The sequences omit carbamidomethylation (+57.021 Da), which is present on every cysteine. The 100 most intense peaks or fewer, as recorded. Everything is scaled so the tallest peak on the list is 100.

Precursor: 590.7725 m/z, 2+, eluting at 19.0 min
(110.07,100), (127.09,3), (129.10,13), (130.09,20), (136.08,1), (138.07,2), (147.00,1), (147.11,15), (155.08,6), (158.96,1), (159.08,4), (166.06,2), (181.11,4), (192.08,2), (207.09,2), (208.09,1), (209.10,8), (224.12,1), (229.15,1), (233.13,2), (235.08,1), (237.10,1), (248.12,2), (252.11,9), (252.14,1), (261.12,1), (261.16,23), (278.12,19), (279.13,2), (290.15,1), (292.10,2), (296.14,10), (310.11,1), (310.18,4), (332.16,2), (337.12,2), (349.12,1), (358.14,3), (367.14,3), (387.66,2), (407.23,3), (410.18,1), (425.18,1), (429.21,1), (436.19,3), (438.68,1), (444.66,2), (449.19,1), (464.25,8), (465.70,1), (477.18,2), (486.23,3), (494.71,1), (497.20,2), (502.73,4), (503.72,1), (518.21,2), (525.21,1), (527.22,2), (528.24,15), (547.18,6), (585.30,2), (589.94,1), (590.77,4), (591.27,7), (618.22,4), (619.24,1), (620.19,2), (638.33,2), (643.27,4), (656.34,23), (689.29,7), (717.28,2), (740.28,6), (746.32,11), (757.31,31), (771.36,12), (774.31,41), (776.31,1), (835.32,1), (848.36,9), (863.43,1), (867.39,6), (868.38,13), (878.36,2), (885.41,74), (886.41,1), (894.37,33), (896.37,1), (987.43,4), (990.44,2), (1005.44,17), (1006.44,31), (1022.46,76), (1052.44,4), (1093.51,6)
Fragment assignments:
| m/z | ion |
|---|---|
| 147.11 | y1 |
| 310.18 | y2 |
| 407.23 | y3 |
| 464.25 | y4 |
| 771.36 | y7 |
| 885.41 | y8 |
| 1022.46 | y9 |
| 1093.51 | y10 |
| 159.08 | b2 |
| 296.14 | b3 |
| 410.18 | b4 |
| 547.18 | b5 |
| 618.22 | b6 |
| 717.28 | b7 |
| 774.31 | b8 |
| 387.66 | b8++ |
| 436.19 | b9++ |
| 129.10 | y1-H2O |
| 130.09 | y1-NH3 |
| 867.39 | y8-H2O |
| 868.38 | y8-NH3 |
| 1005.44 | y9-NH3 |
| 502.73 | y9-H2O++ |
| 278.12 | b3-H2O |
| 689.29 | a7 |
| 746.32 | a8 |
| 590.77 | precursor++ |
| 127.09 | int. GP-CO |
| 155.08 | int. GP |
| 181.11 | int. AH-CO |
| 209.10 | int. AH |
| 224.12 | int. HN-CO |
| 233.13 | int. PY-CO |
| 252.11 | int. HN |
| 261.12 | int. PY |
| 136.08 | Imm-Y |
| 279.13 | b3-H2O isotope |
| 886.41 | y8 isotope |
Suggested sequence: SAHNDAVGPYK with a sodium ion in place of a proton (+21.982 Da); the site is not settled [probable]
Precursor neutral mass: 1179.530 Da

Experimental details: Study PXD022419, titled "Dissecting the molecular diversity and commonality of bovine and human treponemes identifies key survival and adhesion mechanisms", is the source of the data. Experimental condition: material: cell pellet. The digesting enzyme was trypsin. Recorded on Q Exactive.